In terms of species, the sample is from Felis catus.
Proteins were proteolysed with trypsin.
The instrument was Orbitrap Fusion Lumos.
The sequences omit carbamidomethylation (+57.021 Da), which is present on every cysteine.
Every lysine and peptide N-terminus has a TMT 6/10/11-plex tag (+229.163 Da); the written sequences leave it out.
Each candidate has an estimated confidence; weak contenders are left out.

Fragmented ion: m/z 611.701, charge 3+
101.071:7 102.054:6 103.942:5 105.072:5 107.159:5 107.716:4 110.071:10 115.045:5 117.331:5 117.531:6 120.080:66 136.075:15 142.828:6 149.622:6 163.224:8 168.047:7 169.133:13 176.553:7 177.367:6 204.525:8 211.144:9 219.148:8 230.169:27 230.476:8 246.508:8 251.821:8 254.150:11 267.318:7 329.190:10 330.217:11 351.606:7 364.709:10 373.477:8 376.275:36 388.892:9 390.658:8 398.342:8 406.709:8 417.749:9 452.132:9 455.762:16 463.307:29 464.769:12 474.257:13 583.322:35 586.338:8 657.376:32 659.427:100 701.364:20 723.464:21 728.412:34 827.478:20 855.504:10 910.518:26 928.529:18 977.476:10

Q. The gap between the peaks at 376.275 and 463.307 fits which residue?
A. The interval measures 87.032 and matches serine (S), residue mass 87.032.

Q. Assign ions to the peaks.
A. {"376.275": "y1", "463.307": "y2", "659.427": "y4", "330.217": "y4^2", "586.338": "b3", "657.376": "b4", "728.412": "b5", "827.478": "b6", "928.529": "b7", "910.518": "b7-H2O", "101.071": "imm Q", "102.054": "imm E", "120.080": "imm F", "230.169": "cleaved tag"}

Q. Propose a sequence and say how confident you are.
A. EQVAAVTFVPVSK
Probability: 0.99

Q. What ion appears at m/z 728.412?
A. Ion b5 is the peak at m/z 728.412: the first 5 residues (EQVAA), charge 1+.

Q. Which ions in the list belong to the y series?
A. y1, y2 and y4.

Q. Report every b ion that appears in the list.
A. b3, b4, b5, b6 and b7.

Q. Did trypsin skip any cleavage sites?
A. No site was missed.